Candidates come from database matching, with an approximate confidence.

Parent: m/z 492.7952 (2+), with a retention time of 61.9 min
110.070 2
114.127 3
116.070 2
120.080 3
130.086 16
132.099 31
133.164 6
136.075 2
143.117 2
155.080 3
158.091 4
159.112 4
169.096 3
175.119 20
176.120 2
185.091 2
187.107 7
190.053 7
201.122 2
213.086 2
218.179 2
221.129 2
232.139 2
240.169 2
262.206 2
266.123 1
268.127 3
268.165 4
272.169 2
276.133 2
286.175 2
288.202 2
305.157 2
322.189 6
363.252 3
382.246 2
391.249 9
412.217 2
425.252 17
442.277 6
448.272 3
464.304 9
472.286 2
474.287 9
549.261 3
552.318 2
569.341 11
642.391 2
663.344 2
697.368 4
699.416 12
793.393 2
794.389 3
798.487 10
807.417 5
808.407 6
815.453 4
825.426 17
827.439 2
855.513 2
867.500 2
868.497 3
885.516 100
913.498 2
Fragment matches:
mz,ion
175.119,y1 +R
288.202,y2 +L
442.277,y4 +PG
642.391,y6 +SL
699.416,y7 +G
798.487,y8 +V
885.516,y9 +S
187.107,b2 +(me2)-AS
286.175,b3 +V
158.091,y1-NH3
425.252,y4-NH3
867.500,y9-H2O
868.497,y9-NH3
169.096,b2-H2O
268.165,b3-H2O
412.217,b5-H2O
159.112,a2
155.080,PG internal
201.122,SL internal
176.120,y1 M+1
Proposed sequence: (me2)-ASVGSLPGLR
Match confidence: 0.90
PTMs: dimethylation on the N-terminus
Molecular formula: C43H77N13O13
Calculated monoisotopic mass: 983.5764 Da
Error: -0.5 ppm
Explained intensity: 50%
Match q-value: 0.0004
Precursor neutral mass: 983.576 Da
Order not shown by the fragments: S5-L6, P7-G8

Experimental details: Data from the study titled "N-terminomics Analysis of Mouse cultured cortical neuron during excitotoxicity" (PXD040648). Sample species: Mus musculus. The sample: strain: C57BL/6; material: primary cortical neurons (embryonic, 7 days in vitro); medium: neurobasal medium with B27; extract: N-terminal peptide enrichment (TAILS); fraction: fraction 1. Cleavage enzyme: trypsin. Acquired on LTQ Orbitrap with HCD.